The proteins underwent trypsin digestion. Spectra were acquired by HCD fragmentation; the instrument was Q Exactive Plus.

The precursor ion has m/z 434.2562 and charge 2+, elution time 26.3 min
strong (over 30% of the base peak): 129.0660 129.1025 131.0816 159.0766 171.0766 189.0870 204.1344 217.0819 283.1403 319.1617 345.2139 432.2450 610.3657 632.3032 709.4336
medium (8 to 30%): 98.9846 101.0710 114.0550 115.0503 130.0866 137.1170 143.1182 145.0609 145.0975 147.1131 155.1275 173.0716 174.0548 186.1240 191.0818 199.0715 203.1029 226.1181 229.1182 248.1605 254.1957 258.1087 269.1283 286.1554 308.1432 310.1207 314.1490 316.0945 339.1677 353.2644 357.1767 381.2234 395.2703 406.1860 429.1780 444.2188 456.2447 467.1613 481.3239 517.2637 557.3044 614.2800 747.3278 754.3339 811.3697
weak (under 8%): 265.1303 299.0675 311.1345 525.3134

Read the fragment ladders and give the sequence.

Since the precursor at m/z 434.2562 has charge 2+, its neutral mass is 866.498 Da.

Series: y; read from: C-terminus; start: water plus a proton (19.018):
y1 155.1275: +136.1097 = K(+8.01)
y2 254.1957: +99.0682 = V
y3 353.2644: +99.0687 = V
y4 481.3239: +128.0595 = Q
y5 610.3657: +129.0418 = E
y6 709.4336: +99.0679 = V
Going from the last y ion to the whole peptide (MH+): 158.07 = a gap, perhaps A + S, or G + T

Reading, N- to C-terminus: (158.07 Da)VEQVVK(+8) (unresolved stretches are given as masses).

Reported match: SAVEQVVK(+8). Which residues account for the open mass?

SA accounts for the 158.07 gap (calc. 158.069).
Its calculated mass is 866.495 Da, and the precursor gives 866.498.

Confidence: high, 99%
Ions assigned:
imm(Q)	101.0710
a2	131.0816
y1-H2O	137.1170
y1	155.1275
b2	159.0766
y2	254.1957
int VEQ-H2O	339.1677
y3	353.2644
int VEQ	357.1767
int VEQV	456.2447
y4	481.3239
y5	610.3657
y6	709.4336